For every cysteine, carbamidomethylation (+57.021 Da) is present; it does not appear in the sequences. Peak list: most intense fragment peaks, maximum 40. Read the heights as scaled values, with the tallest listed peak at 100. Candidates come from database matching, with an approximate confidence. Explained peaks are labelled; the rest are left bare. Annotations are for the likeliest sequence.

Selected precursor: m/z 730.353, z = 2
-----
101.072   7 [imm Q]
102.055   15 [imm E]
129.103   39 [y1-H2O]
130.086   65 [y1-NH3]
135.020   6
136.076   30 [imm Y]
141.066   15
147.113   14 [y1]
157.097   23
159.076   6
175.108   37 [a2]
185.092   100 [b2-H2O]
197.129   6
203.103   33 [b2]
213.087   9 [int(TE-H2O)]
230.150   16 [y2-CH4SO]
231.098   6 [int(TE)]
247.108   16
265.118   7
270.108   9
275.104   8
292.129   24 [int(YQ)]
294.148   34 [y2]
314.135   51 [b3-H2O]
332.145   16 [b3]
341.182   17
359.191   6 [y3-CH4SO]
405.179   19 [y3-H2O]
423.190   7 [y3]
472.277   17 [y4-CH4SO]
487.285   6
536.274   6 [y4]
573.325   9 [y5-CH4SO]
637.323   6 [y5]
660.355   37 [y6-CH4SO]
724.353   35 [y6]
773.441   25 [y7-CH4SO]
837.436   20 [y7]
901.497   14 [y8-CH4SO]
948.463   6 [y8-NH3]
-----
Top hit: TTEYQLSTLEM(ox)K 99%
PTMs: oxidation on M11
Backbone bonds with an ion: 9 of 11
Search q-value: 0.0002
Protein's organism: Mus musculus
Residues whose order the peaks leave open: Y4-Q5

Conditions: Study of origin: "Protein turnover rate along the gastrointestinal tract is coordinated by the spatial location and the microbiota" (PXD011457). Sample from Mus musculus. Epithelial cells were lysed in boiling SDS buffer, digested with LysC by FASP and fractionated by SAX into pH fractions. Mucus samples were prepared by FASP with guanidinium chloride. Analysis was by nanoLC-MS/MS on a Q Exactive. Sample details: fraction: SAX fraction pH 11. Fragmented by HCD.